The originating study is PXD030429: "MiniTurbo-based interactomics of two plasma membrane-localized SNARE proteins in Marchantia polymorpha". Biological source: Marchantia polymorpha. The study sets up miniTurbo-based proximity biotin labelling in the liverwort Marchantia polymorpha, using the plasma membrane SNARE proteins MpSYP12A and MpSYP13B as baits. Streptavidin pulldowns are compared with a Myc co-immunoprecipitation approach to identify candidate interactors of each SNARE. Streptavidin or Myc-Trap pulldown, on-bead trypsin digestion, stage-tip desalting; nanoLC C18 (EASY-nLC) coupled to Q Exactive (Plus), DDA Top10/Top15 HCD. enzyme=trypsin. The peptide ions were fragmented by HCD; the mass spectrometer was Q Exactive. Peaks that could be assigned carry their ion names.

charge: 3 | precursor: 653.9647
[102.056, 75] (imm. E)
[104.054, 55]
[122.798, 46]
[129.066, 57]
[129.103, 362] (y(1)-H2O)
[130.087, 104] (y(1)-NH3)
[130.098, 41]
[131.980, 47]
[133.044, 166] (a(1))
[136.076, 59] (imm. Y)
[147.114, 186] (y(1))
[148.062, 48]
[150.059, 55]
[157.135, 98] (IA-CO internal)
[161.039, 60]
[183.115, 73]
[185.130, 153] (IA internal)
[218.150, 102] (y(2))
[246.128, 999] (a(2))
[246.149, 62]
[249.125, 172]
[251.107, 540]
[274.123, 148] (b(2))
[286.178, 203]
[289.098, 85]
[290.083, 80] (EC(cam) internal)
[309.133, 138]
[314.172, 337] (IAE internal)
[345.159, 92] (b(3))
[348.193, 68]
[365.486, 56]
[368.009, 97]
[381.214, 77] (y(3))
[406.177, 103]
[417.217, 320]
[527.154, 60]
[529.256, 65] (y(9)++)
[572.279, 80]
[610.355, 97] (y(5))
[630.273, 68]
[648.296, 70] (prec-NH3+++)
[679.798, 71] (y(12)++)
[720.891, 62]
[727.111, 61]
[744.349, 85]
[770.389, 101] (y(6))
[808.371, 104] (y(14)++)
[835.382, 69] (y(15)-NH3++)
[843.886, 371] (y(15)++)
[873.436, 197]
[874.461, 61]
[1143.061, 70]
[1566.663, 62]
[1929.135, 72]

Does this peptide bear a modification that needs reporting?
Yes, the following: carbamidomethylation on C1 and carbamidomethylation on C12.

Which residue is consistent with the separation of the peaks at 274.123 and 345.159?
The step is 71.036; alanine (A) has residue mass 71.037 and matches it.

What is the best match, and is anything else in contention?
{"C(cam)IAEKGEDASEC(cam)TKYAK": "99%"}